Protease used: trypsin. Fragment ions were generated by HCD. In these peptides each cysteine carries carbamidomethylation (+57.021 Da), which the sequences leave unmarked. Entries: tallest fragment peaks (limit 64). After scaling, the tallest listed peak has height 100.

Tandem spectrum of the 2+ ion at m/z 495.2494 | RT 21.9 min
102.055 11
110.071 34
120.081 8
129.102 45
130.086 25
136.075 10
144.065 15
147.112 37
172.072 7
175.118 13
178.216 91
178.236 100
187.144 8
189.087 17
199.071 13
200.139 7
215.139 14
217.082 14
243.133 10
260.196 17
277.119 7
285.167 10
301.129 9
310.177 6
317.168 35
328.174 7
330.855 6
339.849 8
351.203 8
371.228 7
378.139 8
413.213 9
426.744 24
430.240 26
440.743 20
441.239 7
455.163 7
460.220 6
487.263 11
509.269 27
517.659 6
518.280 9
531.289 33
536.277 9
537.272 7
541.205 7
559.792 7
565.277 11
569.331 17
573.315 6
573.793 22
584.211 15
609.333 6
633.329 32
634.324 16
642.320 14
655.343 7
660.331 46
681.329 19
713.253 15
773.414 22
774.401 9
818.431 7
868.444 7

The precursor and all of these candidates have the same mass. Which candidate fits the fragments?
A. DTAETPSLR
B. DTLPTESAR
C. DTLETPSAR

Option C. Matched ions (b and y): 3 for A, 4 for B and 6 for C.

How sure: 0.99
Fragment ions:
ion	m/z
y6	660.331
y5	531.289
y4	430.240
y7	773.414
a2	189.087
b2	217.082
y6-H2O	642.320
b2-H2O	199.071
y1	175.118
E immonium	102.055
y4-NH3	413.213